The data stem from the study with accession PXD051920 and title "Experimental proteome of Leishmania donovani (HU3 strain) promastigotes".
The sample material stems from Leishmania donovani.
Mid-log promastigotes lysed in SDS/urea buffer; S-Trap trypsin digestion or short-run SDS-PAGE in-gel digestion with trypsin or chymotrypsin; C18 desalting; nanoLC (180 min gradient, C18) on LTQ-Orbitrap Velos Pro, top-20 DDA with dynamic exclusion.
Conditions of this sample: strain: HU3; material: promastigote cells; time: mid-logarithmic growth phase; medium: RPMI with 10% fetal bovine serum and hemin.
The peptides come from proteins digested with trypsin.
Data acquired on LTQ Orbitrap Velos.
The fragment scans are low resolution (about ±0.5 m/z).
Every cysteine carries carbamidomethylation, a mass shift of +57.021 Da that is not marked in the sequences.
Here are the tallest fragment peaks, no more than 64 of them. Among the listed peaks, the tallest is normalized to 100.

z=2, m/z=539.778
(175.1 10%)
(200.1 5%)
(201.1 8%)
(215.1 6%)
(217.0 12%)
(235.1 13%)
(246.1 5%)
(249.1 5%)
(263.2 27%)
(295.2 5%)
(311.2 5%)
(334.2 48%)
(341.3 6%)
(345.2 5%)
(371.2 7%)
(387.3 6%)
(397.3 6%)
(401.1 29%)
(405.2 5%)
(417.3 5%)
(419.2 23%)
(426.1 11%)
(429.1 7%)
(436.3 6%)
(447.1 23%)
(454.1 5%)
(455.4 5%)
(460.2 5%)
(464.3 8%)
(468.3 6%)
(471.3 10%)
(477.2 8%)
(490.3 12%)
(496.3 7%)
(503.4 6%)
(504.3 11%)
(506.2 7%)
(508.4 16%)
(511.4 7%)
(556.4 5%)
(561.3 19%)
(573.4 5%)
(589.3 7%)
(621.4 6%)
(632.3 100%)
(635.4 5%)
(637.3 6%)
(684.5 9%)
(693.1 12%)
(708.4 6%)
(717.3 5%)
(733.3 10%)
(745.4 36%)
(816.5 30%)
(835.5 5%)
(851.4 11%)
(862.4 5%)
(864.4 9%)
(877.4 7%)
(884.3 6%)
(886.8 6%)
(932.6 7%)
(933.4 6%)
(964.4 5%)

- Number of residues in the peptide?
  It has 10 residues.

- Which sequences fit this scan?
  FDAIAADEVK
Match confidence: 0.99

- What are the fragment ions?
  a2	235.1
b2	263.2
b3	334.2
a4	419.2
b4-H2O	429.1
b4	447.1
y4	490.3
y5	561.3
b6	589.3
y6	632.3
y7	745.4
y8	816.5

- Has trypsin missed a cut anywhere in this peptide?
  Missed sites: 0.

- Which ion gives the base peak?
  Ion y6 is the peak at m/z 632.3: the last 6 residues (AADEVK), charge 1+.

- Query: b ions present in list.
  b2, b3, b4 and b6.